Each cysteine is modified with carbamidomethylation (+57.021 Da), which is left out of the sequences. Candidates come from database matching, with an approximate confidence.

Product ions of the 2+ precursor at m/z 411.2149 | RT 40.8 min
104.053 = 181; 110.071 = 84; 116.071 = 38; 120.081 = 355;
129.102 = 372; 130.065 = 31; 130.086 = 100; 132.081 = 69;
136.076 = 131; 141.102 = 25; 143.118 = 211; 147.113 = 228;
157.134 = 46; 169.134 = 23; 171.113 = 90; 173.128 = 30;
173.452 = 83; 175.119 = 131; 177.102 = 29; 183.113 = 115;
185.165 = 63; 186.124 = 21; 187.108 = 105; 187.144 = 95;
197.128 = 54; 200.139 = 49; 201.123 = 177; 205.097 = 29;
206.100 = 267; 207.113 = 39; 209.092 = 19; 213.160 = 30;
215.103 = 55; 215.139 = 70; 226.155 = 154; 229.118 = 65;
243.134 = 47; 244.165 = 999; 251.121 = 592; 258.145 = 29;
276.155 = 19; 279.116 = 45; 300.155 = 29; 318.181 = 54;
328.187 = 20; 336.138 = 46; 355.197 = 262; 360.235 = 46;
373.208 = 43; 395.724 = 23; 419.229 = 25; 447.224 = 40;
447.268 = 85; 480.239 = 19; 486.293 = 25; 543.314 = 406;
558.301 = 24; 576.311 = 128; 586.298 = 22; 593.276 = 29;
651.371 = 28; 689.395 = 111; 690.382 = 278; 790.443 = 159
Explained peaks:
- 244.165: y2
- 251.121: a2
- 543.314: y5
- 129.102: y1-H2O
- 120.081: immonium F
- 690.382: y6
- 355.197: y3-H2O
- 147.113: y1
- 143.118: internal GI-CO
- 104.053: immonium M
- 226.155: y2-H2O
- 130.086: y1-NH3
- 171.113: internal GI
- 215.139: internal IE-CO
- 318.181: internal FGI
- 243.134: internal IE
- 336.138: b3
- 279.116: b2
- 373.208: y3
- 447.224: internal FGIE
- 205.097: internal FG
- 300.155: internal GIE
- 177.102: internal FG-CO
- 486.293: y4
Peptide call: MFGIEPK, 99%
Share of listed intensity explained: 64%; Backbone bonds with an ion: 6 of 6; Taxon: Sulfurospirillum multivorans

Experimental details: Organisms in this study: Sulfurospirillum multivorans and Sulfurospirillum cavolei NBRC 109482. Sample conditions: material: cells; extract: crude extract, short SDS gel cleanup. The proteins had been digested by trypsin. Spectra were acquired by HCD fragmentation; the instrument was Orbitrap Fusion.